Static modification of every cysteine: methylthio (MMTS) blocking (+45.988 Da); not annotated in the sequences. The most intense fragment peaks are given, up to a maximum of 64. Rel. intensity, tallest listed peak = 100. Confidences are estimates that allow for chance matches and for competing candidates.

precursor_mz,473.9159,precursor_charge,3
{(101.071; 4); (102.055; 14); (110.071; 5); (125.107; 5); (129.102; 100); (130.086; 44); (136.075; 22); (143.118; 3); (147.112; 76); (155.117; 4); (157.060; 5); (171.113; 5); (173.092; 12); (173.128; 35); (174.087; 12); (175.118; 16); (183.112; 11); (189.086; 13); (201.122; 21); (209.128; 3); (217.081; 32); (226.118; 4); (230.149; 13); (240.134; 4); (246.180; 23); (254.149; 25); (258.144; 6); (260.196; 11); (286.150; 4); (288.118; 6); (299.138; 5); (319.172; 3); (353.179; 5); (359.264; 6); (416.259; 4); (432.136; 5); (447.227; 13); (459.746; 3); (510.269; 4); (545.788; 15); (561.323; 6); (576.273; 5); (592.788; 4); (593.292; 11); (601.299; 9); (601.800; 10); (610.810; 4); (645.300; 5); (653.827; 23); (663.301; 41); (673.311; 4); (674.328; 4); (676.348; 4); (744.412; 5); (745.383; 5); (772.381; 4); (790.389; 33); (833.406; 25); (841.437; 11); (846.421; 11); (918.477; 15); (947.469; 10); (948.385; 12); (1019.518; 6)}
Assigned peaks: 147.112 -> y1 +K, 246.180 -> y2 +V, 359.264 -> y3 +L, 561.323 -> y5 +SD, 676.348 -> y6 +D, 790.389 -> y7 +N, 918.477 -> y8 +K, 459.746 -> y8++, 510.269 -> y9++ +T, 545.788 -> y10++ +A, 653.827 -> y12++ +SE, 201.122 -> b2 +LS, 129.102 -> y1-H2O, 130.086 -> y1-NH3, 772.381 -> y7-H2O, 601.299 -> y11-H2O++, 601.800 -> y11-NH3++, 183.112 -> b2-H2O, 173.128 -> a2, 173.092 -> internal AT, 189.086 -> internal SE-CO, 217.081 -> internal SE, 230.149 -> internal TK, 288.118 -> internal SEA, 432.136 -> internal NDSD, 102.055 -> imm(E)
Peptide call: LSEATKNDSDLVK
Assignment confidence: 99%
Modified residues: none; Molecular formula: C59H102N16O24; Theoretical neutral mass: 1418.7253 Da; Intensity explained: 62%; Bond coverage: 11 of 12; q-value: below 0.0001; Order taken from the database: S9-D10

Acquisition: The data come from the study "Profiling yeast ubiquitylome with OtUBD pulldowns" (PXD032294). Taxon: Saccharomyces cerevisiae. The sample: material: whole cell lysate, affinity pulldown eluate; medium: YPD; time: mid-exponential phase. Proteins were subjected to digestion with trypsin. These spectra were measured on Q Exactive.